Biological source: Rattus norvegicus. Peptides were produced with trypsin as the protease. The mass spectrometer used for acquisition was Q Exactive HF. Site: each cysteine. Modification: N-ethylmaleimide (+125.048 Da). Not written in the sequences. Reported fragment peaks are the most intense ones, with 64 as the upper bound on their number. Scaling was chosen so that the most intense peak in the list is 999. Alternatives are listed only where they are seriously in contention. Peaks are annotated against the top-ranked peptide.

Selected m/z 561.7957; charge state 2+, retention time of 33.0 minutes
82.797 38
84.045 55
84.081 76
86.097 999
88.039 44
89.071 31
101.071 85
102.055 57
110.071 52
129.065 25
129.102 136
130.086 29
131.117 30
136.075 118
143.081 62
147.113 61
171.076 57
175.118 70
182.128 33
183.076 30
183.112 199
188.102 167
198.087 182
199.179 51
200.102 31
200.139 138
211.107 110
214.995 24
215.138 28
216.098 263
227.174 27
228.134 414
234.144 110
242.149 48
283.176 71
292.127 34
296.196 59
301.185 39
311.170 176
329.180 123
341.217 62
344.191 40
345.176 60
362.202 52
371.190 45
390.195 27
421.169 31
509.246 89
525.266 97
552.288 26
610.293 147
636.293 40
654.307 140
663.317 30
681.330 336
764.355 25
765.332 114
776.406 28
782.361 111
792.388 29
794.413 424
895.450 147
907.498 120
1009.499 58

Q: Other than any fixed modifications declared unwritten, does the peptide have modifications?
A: The answer is no.

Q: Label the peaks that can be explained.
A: 175.118 = y1+; 509.246 = y5+; 610.293 = y6+; 681.330 = y7+; 794.413 = y8+; 907.498 = y9+; 216.098 = b2+; 329.180 = b3+; 663.317 = y7-H2O+; 776.406 = y8-H2O+; 198.087 = b2-H2O+; 311.170 = b3-H2O+; 188.102 = a2+; 301.185 = a3+; 199.179 = internal-II-CO; 215.138 = internal-TI; 227.174 = internal-II; 86.097 = immonium L/I; 136.075 = immonium Y

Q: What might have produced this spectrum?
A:
#1 NTIIATGGYGR | 90%

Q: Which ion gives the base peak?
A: At m/z 86.097: immonium L/I, corresponding to the immonium ion of leucine or isoleucine.